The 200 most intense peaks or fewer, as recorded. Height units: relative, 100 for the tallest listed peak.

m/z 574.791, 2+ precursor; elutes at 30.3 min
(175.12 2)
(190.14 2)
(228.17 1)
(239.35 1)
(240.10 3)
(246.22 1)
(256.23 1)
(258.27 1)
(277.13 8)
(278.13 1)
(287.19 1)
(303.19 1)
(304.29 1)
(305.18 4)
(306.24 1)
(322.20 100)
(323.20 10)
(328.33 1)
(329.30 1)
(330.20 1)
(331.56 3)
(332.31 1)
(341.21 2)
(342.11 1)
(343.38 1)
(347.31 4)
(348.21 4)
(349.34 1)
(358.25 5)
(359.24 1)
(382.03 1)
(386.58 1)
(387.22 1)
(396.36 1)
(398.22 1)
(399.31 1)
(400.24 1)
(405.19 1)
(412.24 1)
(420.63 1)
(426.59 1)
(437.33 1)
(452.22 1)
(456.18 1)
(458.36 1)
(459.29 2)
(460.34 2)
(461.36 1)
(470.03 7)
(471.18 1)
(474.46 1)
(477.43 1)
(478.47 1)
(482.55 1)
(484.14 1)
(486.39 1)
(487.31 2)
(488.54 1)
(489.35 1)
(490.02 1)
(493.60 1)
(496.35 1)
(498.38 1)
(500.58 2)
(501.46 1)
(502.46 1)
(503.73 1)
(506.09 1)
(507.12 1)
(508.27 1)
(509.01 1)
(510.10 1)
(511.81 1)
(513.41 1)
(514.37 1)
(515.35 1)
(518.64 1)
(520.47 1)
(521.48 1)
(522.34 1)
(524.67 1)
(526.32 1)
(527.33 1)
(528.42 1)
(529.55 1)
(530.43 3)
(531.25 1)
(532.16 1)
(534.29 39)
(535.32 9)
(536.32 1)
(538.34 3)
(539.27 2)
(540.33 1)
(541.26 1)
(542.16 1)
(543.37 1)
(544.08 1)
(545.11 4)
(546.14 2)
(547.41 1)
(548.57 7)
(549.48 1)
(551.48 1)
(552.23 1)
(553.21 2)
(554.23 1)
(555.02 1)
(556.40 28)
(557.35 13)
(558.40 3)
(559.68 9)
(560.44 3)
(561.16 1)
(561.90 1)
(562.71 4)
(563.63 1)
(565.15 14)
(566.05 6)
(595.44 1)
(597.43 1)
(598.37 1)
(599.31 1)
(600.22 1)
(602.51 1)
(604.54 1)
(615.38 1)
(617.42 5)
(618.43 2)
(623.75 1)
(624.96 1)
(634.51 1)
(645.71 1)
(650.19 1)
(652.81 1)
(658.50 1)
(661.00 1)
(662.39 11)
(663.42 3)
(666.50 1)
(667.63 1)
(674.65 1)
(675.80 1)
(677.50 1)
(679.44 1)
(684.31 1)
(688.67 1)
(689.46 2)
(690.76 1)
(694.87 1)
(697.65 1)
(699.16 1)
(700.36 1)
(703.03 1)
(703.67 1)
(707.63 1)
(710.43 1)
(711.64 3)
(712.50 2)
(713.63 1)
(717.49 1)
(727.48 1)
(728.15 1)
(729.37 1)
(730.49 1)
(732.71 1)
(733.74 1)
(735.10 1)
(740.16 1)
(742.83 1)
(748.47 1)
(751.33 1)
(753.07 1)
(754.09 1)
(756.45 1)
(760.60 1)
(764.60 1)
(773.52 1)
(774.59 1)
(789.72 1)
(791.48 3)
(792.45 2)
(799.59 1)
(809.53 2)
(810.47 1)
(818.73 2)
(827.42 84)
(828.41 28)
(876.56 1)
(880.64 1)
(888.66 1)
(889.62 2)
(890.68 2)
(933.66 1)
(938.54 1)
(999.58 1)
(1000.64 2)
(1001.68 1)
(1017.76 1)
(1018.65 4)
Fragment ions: 175.12 y1, 322.20 y2, 534.29 y4, 662.39 y5, 791.48 y6, 358.25 b3, 827.42 b7, 305.18 y2-NH3, 459.29 a4, 359.24 b3 M+1, 535.32 y4 M+1, 663.42 y5 M+1, 792.45 y6 M+1, 828.41 b7 M+1
Interpretation: [-17.0265]-QVFEKPDFR
Estimated probability: 0.99
PTMs: cyclisation to pyroglutamate on the N-terminus
Theoretical neutral mass: 1147.5662 Da
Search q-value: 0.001
Precursor neutral mass: 1147.567 Da
Order not shown by the fragments: Q1-F3, P6-D7

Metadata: The sample under study is from Mycobacterium tuberculosis variant bovis BCG. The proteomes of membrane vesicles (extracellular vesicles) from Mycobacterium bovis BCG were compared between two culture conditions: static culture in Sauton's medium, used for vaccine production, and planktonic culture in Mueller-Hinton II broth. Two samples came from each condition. Protease for the digest: trypsin. Measurements were performed with LTQ Orbitrap Velos Pro as the instrument. The fragment scans are low resolution (about ±0.5 m/z).